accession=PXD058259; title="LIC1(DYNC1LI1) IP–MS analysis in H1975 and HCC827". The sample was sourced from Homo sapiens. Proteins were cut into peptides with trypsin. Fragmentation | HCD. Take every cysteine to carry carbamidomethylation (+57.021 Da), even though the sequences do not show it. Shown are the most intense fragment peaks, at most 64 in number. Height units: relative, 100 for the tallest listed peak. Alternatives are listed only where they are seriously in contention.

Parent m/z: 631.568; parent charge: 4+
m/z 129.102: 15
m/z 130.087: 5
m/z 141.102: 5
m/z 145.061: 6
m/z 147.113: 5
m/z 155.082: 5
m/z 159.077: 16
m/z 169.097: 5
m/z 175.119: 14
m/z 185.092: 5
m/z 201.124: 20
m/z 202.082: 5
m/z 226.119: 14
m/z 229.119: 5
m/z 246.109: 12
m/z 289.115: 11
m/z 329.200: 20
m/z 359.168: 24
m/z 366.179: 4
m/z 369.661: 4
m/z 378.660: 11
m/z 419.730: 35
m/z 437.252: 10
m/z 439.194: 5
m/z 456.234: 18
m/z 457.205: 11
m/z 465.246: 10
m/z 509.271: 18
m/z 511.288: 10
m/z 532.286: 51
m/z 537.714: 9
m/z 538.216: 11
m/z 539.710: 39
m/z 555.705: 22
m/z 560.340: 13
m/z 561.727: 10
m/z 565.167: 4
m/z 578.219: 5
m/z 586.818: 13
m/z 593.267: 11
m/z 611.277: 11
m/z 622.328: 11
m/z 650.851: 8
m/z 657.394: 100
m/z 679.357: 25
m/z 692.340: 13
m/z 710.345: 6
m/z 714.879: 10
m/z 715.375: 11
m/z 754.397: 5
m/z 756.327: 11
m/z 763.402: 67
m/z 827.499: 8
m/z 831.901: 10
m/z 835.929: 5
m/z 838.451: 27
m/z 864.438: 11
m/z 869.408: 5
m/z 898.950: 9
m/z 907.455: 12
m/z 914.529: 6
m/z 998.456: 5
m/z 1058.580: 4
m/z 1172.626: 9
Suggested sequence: TGSPGGPGVSGGSPAGGAGGGSSGLPPSTKK (confident)
Modified residues: none
Monoisotopic mass: 2522.2361 Da
From protein: Cytoplasmic dynein 1 light intermediate chain 1 (DYNC1LI1, Q9Y6G9)
Position in protein: 456-486
Organism: Homo sapiens
Stretches of unproven order: T1-G2, P4-G6, P7-G8, S10-S13, G17-A18, G21-S22, G24-L25, P27-K30
Annotated peaks: 657.394 is y_6, 763.402 is y_18^2, 679.357 is y_16^2, 329.200 is y_6^2, 509.271 is y_18^3, 159.077 is b_2, 129.102 is y_1-H2O, 226.119 is PAG internal, 586.818 is y_13^2, 560.340 is y_5, 692.340 is b_9-H2O, 907.455 is y_22^2, 246.109 is b_3, 715.375 is y_17^2+i, 457.205 is b_6, 593.267 is b_8-H2O, 289.115 is SGGS internal, 611.277 is b_8, 714.879 is y_17^2, 465.246 is PGGPGV internal, 511.288 is PPSTK internal, 898.950 is y_22-NH3^2, 1172.626 is y_13, 650.851 is y_15^2, 827.499 is y_8, 710.345 is b_9, 145.061 is GS internal, 914.529 is y_9, 155.082 is PG internal, 185.092 is SP internal, 141.102 is PA-CO internal, 147.113 is y_1, 439.194 is b_6-H2O, 169.097 is PA internal, 998.456 is b_13, 202.082 is SGG internal, 754.397 is y_18-H2O^2, 130.087 is y_1-NH3, 1058.580 is y_11, 366.179 is PGGPG internal